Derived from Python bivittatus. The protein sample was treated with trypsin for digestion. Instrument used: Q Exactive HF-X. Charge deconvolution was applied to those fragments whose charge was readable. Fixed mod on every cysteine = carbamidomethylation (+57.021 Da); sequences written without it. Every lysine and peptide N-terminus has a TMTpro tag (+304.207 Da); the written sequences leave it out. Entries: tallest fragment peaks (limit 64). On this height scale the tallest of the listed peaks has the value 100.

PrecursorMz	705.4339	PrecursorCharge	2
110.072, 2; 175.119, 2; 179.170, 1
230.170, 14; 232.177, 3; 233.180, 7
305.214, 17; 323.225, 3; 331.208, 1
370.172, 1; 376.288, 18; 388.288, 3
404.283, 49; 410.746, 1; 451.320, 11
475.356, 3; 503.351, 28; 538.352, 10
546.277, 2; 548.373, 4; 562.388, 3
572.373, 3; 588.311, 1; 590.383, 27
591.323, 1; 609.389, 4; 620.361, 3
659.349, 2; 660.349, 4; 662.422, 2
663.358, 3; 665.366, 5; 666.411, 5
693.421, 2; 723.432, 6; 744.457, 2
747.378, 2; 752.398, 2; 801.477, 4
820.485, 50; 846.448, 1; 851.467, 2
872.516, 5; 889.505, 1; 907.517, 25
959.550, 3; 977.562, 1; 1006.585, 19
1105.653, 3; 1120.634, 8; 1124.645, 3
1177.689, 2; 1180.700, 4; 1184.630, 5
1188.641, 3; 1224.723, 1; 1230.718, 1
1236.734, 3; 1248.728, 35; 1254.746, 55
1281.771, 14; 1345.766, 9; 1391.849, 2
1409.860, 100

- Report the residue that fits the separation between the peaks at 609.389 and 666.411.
  The match is glycine (G): gap 57.022, residue mass 57.021.

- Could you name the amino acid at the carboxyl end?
  The residue is lysine (K).

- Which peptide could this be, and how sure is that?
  {"VVSPGGASK": "confident"}

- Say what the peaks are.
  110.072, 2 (?); 175.119, 2 (?); 179.170, 1 (?)
230.170, 14 (?); 232.177, 3 (?); 233.180, 7 (?)
305.214, 17 (whole tag); 323.225, 3 (?); 331.208, 1 (?)
370.172, 1 (internal PGGAS); 376.288, 18 (a1); 388.288, 3 (?)
404.283, 49 (b1); 410.746, 1 (y6++); 451.320, 11 (y1)
475.356, 3 (a2); 503.351, 28 (b2); 538.352, 10 (y2)
546.277, 2 (?); 548.373, 4 (?); 562.388, 3 (a3)
572.373, 3 (b3-H2O); 588.311, 1 (?); 590.383, 27 (b3)
591.323, 1 (?); 609.389, 4 (y3); 620.361, 3 (?)
659.349, 2 (?); 660.349, 4 (?); 662.422, 2 (?)
663.358, 3 (?); 665.366, 5 (?); 666.411, 5 (y4)
693.421, 2 (?); 723.432, 6 (y5); 744.457, 2 (b5)
747.378, 2 (?); 752.398, 2 (?); 801.477, 4 (b6)
820.485, 50 (y6); 846.448, 1 (?); 851.467, 2 (?)
872.516, 5 (b7); 889.505, 1 (y7-H2O); 907.517, 25 (y7)
959.550, 3 (b8); 977.562, 1 (?); 1006.585, 19 (y8)
1105.653, 3 (?); 1120.634, 8 (?); 1124.645, 3 (?)
1177.689, 2 (?); 1180.700, 4 (?); 1184.630, 5 (?)
1188.641, 3 (?); 1224.723, 1 (?); 1230.718, 1 (?)
1236.734, 3 (?); 1248.728, 35 (?); 1254.746, 55 (?)
1281.771, 14 (?); 1345.766, 9 (?); 1391.849, 2 (?)
1409.860, 100 (parent)

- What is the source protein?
  E3 ubiquitin-protein ligase UBR4 (UBR4, A0A9F5IM08), residues 4924 to 4932.

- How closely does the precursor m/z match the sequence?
  The error is -0.2 ppm relative to the theoretical m/z of 705.4340.

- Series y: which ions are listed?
  y1, y2, y3, y4, y5, y6, y7 and y8.

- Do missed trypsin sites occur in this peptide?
  Count: 0.